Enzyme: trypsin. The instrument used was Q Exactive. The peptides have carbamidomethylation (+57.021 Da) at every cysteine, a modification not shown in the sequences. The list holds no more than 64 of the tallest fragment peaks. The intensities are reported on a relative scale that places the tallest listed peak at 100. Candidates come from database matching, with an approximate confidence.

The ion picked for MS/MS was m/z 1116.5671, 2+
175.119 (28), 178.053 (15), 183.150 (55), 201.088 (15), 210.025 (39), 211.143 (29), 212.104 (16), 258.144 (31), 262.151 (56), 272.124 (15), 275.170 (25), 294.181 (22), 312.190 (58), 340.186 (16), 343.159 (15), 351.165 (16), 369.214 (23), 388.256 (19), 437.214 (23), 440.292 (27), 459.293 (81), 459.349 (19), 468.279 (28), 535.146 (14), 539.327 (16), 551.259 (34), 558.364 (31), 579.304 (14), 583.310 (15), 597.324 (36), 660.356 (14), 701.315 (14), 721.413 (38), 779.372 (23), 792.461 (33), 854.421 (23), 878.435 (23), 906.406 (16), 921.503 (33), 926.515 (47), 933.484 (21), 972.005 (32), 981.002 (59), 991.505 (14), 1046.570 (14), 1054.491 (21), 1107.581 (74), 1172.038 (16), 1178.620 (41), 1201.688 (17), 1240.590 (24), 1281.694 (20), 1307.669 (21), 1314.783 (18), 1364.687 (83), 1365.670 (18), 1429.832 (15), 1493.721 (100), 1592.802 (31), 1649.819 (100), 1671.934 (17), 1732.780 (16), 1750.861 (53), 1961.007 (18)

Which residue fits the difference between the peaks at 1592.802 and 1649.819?
The gap comes to 57.017. The residue that fits is glycine (G), residue mass 57.021.

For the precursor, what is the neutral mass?
The value is 2231.120 Da, the product of (m/z − 1.00728) and 2.

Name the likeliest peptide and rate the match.
#1 EAAPLTGVEGEAWEAYVALQK [99%]

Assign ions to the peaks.
183.150 [internal-PL-CO] | 201.088 [b2] | 211.143 [internal-PL] | 258.144 [y2-NH3] | 272.124 [b3] | 275.170 [y2] | 294.181 [internal-PLT-H2O] | 312.190 [internal-PLT] | 343.159 [internal-GVEG] | 351.165 [b4-H2O] | 369.214 [internal-PLTG] | 388.256 [y3] | 459.293 [y4] | 468.279 [internal-PLTGV] | 558.364 [y5] | 583.310 [b6] | 597.324 [internal-PLTGVE] | 792.461 [y7] | 921.503 [y8] | 972.005 [y18-H2O²⁺] | 981.002 [y18²⁺] | 1054.491 [b11] | 1107.581 [y9] | 1178.620 [y10] | 1307.669 [y11] | 1364.687 [y12] | 1493.721 [y13] | 1592.802 [y14] | 1649.819 [y15] | 1750.861 [y16] | 1961.007 [y18]

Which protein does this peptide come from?
Uncharacterized protein (C3747_58g16, A0A2V2WSF1, Trypanosoma cruzi), residues 200 to 220 (not unique: other genes encoding it, 2).

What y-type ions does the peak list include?
y2, y3, y4, y5, y7, y8, y9, y10, y11, y12, y13, y14, y15, y16 and y18.